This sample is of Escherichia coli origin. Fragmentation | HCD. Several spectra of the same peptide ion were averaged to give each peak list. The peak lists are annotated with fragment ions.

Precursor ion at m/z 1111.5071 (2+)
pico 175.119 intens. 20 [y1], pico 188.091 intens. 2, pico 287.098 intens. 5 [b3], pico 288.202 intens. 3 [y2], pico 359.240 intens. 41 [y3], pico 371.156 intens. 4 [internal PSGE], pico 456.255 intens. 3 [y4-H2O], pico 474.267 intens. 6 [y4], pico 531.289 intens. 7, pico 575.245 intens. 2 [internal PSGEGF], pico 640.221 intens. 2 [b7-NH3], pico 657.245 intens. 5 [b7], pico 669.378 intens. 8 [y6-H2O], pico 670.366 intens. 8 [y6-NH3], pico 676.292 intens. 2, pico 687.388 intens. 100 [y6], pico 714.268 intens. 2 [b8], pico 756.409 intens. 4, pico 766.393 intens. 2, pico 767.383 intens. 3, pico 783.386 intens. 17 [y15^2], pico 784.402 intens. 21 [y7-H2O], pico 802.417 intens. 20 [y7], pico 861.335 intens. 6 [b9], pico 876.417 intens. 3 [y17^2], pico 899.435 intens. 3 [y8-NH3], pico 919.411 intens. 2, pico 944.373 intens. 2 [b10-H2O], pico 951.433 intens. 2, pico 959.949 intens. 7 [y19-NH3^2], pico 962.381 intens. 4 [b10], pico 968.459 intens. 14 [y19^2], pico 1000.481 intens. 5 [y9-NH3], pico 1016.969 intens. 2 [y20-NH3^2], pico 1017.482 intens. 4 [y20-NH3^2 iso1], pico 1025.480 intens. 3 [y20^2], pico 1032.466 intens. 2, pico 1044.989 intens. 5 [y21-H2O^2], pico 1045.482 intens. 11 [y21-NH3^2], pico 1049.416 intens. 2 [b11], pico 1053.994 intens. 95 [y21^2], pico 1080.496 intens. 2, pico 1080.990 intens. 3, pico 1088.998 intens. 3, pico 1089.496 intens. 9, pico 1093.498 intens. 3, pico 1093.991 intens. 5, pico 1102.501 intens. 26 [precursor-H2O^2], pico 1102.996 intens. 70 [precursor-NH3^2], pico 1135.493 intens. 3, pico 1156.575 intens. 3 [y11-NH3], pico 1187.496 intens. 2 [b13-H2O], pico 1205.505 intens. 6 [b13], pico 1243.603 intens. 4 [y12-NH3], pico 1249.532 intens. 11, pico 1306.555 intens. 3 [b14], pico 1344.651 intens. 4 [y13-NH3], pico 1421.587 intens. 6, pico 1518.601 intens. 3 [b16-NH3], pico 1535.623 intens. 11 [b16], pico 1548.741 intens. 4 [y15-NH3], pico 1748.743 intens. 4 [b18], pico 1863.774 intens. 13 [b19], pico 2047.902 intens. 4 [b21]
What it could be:
  N(deam)GNPSGEGFTSGVTNN(deam)GRDALR - 99%
Mods: deamidation on N1 and deamidation on N16
Molecular formula: C89H140N30O37
Theoretical neutral mass: 2220.9996 Da
Bonds covered: 17 of 21
Protein match: Outer membrane porin C (ompC, P06996)
Location: 174-195
Taxon: Escherichia coli
Order not fixed by the main ion series: P4-S5, G6-E7, G12-V13, G17-R18